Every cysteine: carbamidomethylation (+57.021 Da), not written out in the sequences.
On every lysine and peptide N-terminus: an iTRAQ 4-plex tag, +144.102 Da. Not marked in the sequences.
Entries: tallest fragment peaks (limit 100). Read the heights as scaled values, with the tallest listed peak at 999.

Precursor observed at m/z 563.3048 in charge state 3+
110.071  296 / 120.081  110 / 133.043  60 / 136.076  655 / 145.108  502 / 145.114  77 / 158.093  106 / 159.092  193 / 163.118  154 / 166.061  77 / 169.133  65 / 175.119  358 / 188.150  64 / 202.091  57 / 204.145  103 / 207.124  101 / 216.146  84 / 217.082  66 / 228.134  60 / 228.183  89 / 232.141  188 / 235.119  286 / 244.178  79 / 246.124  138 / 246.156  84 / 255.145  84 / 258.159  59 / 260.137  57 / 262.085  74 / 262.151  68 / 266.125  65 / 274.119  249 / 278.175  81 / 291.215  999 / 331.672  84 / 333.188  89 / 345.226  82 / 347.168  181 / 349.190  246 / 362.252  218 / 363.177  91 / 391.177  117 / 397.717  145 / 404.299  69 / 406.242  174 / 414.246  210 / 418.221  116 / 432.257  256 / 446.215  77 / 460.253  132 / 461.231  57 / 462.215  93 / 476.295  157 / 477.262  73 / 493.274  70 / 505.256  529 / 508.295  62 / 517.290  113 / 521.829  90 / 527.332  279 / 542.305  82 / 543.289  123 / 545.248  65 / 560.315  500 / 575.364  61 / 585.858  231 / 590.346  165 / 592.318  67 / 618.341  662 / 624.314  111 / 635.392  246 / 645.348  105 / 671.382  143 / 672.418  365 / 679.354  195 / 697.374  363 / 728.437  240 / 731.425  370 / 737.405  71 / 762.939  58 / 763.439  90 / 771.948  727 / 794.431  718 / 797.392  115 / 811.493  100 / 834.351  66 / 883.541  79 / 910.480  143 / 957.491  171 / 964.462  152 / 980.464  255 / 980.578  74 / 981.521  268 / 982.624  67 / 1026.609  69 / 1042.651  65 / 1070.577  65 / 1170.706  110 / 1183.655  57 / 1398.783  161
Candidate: VTCLLYPHQVSAR (99%)
Modifications: only the fixed ones | Calculated mass: 1686.8997 Da | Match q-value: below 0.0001 | Residues the ladder does not order: none
Peak annotations:
* 110.071 = immonium H
* 133.043 = immonium C(cam)
* 136.076 = immonium Y
* 145.108 = cleaved tag
* 158.093 = y1-NH3+
* 175.119 = y1+
* 244.178 = b1+
* 246.156 = y2+
* 333.188 = y3+
* 345.226 = b2+
* 349.190 = y6++
* 363.177 = int. PHQ
* 397.717 = y7++
* 414.246 = y4-H2O+
* 432.257 = y4+
* 477.262 = a3+
* 505.256 = b3+
* 542.305 = y5-H2O+
* 543.289 = y5-NH3+
* 560.315 = y5+
* 590.346 = a4+
* 618.341 = b4+
* 697.374 = y6+
* 731.425 = b5+
* 794.431 = y7+
* 957.491 = y8+
* 1070.577 = y9+
* 1183.655 = y10+

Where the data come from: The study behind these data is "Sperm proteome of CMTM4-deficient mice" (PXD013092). In terms of species, the sample is from Mus musculus. Experimental condition: material: sperm; itraq mix: Cmtm4 knockout and wild type. Proteins were subjected to digestion with trypsin. Recorded on Q Exactive.